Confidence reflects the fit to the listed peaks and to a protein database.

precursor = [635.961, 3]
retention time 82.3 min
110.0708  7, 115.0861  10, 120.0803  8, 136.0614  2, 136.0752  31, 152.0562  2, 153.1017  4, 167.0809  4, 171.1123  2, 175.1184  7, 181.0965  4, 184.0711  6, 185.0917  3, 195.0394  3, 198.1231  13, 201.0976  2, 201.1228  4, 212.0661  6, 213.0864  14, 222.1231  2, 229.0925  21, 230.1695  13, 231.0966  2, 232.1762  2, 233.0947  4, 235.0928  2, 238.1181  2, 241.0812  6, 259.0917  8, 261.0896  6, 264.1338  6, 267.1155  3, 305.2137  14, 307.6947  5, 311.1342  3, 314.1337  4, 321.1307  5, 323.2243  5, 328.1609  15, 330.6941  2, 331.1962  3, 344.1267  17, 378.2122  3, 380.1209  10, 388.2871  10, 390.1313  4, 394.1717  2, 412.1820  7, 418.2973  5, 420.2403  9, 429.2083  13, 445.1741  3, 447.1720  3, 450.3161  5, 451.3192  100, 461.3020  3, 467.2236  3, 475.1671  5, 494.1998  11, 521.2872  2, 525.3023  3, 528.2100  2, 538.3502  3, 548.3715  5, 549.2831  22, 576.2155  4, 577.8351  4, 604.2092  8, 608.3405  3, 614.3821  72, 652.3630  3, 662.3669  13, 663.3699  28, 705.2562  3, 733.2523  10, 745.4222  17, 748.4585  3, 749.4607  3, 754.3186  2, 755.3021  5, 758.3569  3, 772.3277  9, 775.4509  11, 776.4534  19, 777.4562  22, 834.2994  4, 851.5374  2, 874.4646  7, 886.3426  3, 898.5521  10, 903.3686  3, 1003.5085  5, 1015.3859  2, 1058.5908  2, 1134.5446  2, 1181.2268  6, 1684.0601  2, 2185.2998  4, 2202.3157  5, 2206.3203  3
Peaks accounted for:
mz,ion
451.3192,y1
614.3821,y2
307.6947,y2(2+)
745.4222,y3
874.4646,y4
1003.5085,y5
1134.5446,y6
229.0925,b2
328.1609,b3
429.2083,b4
772.3277,b7
903.3686,b8
212.0661,b2-NH3
311.1342,b3-NH3
412.1820,b4-NH3
754.3186,b7-H2O
755.3021,b7-NH3
886.3426,b8-NH3
1015.3859,b9-NH3
201.0976,a2
185.0917,internal PD-CO
201.1228,internal VT
213.0864,internal PD
231.0966,internal EE-CO
233.0947,internal ME-CO
241.0812,internal EE-H2O
259.0917,internal EE
261.0896,internal ME
314.1337,internal TPD
344.1267,internal PDM
390.1313,internal MEE
445.1741,internal TPDM
475.1671,internal PDMM
604.2092,internal PDMME
733.2523,internal PDMMEE
136.0752,immonium Y
305.2137,intact tag
Likeliest peptide: NNVTPDMMEEMYK[TMTpro]
Estimated confidence: 0.99
Monoisotopic mass: 1904.8643 Da
Explained intensity: 54%
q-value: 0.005
Protein: Large ribosomal subunit protein uL18 (Rpl5, P47962)
Protein positions: 229-241
Protein's organism: Mus musculus
Observed mass: 1904.861 Da

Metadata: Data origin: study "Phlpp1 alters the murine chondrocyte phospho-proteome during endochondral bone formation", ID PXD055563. The material is from Mus musculus. Conditions of this sample: material: chondrocytes; extract: phosphopeptide enriched (Fe-NTA); fraction: 11. Proteolytic enzyme: trypsin. Instrument for these spectra: Orbitrap Fusion Lumos.